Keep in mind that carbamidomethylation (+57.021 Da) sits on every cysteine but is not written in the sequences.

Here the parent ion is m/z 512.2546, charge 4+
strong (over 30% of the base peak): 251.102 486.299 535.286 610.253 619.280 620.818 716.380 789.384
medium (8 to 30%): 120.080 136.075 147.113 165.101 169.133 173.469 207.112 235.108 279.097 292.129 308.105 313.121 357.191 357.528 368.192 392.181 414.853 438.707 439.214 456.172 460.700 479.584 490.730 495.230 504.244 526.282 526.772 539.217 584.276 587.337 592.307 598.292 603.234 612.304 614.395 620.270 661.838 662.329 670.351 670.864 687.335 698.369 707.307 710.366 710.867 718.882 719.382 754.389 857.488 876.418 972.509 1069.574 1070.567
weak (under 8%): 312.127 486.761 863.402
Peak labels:
y1	147.113
y4	486.299
y5	614.395
y8	857.488
y9	972.509
y9^2	486.761
y10	1069.574
y10^2	535.286
y10^3	357.191
y11^2	592.307
y12^2	620.818
y13^2	670.351
y14^2	718.882
y14^3	479.584
y15^2	754.389
b2	279.097
b3	392.181
b4	539.217
b5	610.253
b6	707.307
b8	863.402
y10-H2O^2	526.282
y10-NH3^2	526.772
y12-NH3^2	612.304
y13-NH3^2	661.838
y14-NH3^2	710.366
a2	251.102
internal PVGN	368.192
internal PDGAD	456.172
internal YLM[Oxidation]A	495.230
imm. Y	136.075
y10^3 13C	357.528
y14-NH3^2 13C	710.867
y14^2 13C	719.382
Peptide call: DYLM[Oxidation]APVGNPDGADKPNKK (99%)
Molecular formula: C88H140N24O30S
Monoisotopic mass: 2044.9888 Da
Share of listed intensity explained: 58%
Cleavages seen: 13 of 18
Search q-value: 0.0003

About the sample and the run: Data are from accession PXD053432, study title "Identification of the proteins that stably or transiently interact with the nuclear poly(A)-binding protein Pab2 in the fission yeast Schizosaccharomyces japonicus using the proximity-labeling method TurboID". The sample originates from Schizosaccharomyces japonicus. Recorded for this sample: material: vegetative cells; genotype: Pab2-TurboID fusion; treatment: bait: Pab2-TurboID proximity labeling; extract: streptavidin enrichment of biotinylated proteins. Peptides were generated by digestion with trypsin. The peptide ions were fragmented by HCD; the mass spectrometer was Orbitrap Fusion.